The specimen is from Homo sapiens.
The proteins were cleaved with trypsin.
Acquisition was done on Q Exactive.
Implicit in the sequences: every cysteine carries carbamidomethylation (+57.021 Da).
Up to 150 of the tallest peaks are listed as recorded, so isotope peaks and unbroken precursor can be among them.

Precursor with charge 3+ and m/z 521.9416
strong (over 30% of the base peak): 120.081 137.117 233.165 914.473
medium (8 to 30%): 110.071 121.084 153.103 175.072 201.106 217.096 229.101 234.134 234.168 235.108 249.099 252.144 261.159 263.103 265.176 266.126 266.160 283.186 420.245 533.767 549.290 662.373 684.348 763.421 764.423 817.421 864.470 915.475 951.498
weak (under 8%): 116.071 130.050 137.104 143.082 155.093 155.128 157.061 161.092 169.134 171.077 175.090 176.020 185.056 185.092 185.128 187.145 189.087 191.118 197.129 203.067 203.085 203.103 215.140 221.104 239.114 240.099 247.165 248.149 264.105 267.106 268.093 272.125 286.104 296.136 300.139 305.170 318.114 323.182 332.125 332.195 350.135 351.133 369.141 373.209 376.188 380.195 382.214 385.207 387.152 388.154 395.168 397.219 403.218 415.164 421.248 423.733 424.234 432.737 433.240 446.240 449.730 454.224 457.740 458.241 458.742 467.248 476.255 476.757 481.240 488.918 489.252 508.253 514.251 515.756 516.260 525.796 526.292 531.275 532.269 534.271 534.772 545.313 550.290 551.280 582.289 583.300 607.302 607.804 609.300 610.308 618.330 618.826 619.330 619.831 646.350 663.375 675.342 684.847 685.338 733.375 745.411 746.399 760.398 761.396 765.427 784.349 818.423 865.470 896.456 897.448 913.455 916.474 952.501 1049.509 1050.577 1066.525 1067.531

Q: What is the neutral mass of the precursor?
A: 1562.803 Da, the result of (m/z minus 1.00728) times 3.

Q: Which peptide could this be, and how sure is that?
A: {"VPMADK(+8.01)PGNTVNFR(+10.01)": 0.99}

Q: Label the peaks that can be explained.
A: 120.081 immonium F; 121.084 immonium F isotope; 169.134 a2; 185.128 y1; 197.129 b2; 300.139 PMA internal; 318.114 MAD internal; 323.182 ADK(+8.01) internal; 332.195 y2; 415.164 PMAD internal; 446.240 y3; 454.224 MADK(+8.01) internal; 457.740 y8++; 458.241 y8++ isotope; 458.742 y8++ 2nd isotope; 488.918 y13+++; 489.252 y13+++ isotope; 516.260 p-NH3+++; 525.796 y9++; 545.313 y4; 551.280 b11-NH3++; 618.826 y11++; 619.330 y11++ isotope; 619.831 y11++ 2nd isotope; 646.350 y5; 675.342 y12-H2O++; 684.348 y12++; 684.847 y12++ isotope; 760.398 y6; 761.396 y6 isotope; 817.421 y7; 818.423 y7 isotope; 896.456 y8-H2O; 897.448 y8-NH3; 914.473 y8; 915.475 y8 isotope; 916.474 y8 2nd isotope; 1050.577 y9